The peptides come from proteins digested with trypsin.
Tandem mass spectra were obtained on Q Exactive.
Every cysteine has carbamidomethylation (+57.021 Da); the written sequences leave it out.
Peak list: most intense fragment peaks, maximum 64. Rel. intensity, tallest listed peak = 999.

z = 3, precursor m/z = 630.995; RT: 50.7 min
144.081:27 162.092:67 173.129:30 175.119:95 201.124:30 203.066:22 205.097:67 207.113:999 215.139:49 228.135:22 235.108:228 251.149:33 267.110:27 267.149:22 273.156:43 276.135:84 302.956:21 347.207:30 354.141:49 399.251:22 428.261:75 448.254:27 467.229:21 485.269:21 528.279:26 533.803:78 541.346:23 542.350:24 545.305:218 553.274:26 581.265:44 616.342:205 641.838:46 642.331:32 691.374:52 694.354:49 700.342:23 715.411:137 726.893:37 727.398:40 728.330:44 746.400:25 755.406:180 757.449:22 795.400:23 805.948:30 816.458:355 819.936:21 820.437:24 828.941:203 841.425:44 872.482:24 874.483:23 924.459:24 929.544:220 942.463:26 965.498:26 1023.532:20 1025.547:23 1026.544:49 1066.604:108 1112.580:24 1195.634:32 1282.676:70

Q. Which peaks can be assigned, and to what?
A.
ion	m/z
a2	207.113
y8	816.458
b2	235.108
y9	929.544
y5	545.305
y6	616.342
y16²⁺	828.941
y15²⁺	755.406
y7	715.411
y10	1066.604
y1	175.119
internal FGA	276.135
y10²⁺	533.803
y12	1282.676
internal FG	205.097
y13²⁺	691.374
internal SEH	354.141
internal LT	215.139
y12²⁺	641.838
y5²⁺	273.156
y14²⁺ 13C	727.398
y14²⁺	726.893
internal HL	251.149
y11	1195.634
internal TV-CO	173.129
internal TV	201.124
y4	448.254
internal EH	267.110
y5-NH3	528.279
y15-H2O²⁺	746.400
y16-H2O²⁺ 13C	820.437
internal GAV	228.135
y16-H2O²⁺	819.936
internal SEHL	467.229

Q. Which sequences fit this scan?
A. SFFGAVSEHLTVAPSSVR
Confidence in the match: 99%

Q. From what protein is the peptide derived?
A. Phosphotransacetylase (FRAAL6080, Q0RCX0), residues 166 to 183.

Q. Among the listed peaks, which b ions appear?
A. b2.

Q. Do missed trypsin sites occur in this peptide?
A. It has none.

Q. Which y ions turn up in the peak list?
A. y1, y4, y5, y6, y7, y8, y9, y10, y11, y12, y13, y14, y15 and y16.